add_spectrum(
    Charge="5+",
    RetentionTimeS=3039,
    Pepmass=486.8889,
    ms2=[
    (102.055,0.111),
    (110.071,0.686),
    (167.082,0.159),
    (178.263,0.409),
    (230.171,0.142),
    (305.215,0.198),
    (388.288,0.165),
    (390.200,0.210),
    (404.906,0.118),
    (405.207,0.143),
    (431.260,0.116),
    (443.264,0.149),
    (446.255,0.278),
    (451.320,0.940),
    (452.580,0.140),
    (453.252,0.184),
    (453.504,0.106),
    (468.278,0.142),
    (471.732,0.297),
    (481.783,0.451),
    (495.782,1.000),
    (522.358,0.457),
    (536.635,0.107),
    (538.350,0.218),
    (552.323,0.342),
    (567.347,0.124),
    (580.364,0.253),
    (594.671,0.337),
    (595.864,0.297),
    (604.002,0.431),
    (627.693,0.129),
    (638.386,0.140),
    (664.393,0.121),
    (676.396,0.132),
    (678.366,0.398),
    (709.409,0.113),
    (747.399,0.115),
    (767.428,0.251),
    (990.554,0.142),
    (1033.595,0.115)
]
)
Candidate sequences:
* (tmtpro)-RTLEGELHDLRGQVAK(tmtpro) [0.99]
Mods: a TMTpro tag on the N-terminus and a TMTpro tag on K16; Molecular formula: C93[13C]14H182N28[15N]4O31; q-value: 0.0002; Protein: Prelamin-A/C (Lmna, P48678); Location: 156-171; Protein's organism: Mus musculus; Measured neutral mass: 2429.408 Da; Order not fixed by the main ion series: R1-G5, L10-Q13
Peak annotations: 102.055: immonium E, 110.071: immonium H, 305.215: cleaved tag, 431.260: b5++, 443.264: y9+++, 451.320: y1, 452.580: b9+++, 495.782: b6++, 522.358: y2, 538.350: y7++, 552.323: b7++, 595.864: y8++, 604.002: b13+++, 664.393: y9++, 678.366: b9++, 990.554: b6

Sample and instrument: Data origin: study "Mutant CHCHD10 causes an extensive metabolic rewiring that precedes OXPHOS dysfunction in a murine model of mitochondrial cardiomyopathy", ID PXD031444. The sample comes from Mus musculus. Sample conditions: material: heart. The enzyme used for digestion was trypsin. Spectra were recorded on Orbitrap Fusion Lumos using HCD fragmentation.